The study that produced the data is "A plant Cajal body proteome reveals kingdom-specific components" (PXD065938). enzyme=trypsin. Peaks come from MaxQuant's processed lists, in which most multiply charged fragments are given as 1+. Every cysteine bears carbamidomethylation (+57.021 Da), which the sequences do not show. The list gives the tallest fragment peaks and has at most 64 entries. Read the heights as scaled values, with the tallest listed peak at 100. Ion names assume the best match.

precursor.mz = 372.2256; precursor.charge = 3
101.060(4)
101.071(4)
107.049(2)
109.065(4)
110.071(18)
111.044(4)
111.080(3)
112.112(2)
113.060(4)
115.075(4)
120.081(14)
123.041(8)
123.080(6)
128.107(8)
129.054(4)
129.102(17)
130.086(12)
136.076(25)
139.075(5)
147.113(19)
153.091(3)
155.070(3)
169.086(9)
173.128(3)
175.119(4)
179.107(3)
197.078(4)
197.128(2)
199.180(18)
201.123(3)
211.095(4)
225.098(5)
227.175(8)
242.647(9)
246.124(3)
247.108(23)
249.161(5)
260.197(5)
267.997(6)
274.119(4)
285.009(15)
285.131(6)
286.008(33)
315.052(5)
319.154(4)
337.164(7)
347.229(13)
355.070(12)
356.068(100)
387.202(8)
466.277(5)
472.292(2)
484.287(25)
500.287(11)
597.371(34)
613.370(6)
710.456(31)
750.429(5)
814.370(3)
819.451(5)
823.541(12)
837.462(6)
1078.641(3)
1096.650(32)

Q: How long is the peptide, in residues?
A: 9 amino acid residues.

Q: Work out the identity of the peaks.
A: a1 (101.07), imm. H (110.07), y1-H2O (129.10), y1-NH3 (130.09), imm. Y (136.08), y1 (147.11), y4(2+) (242.65), y2 (260.20), b2-H2O (274.12), y3 (347.23), b3-H2O (387.20), y4-H2O (466.28), y4 (484.29), b4-H2O (500.29), y5 (597.37), b5-H2O (613.37), y6 (710.46), b6-H2O (750.43), y7 (823.54), b7-H2O (837.46)

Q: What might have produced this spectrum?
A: QYLLLHSLK (99%)

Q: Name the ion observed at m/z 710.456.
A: The identity of the m/z 710.456 peak is y6: the last 6 residues (LLHSLK), charge 1+.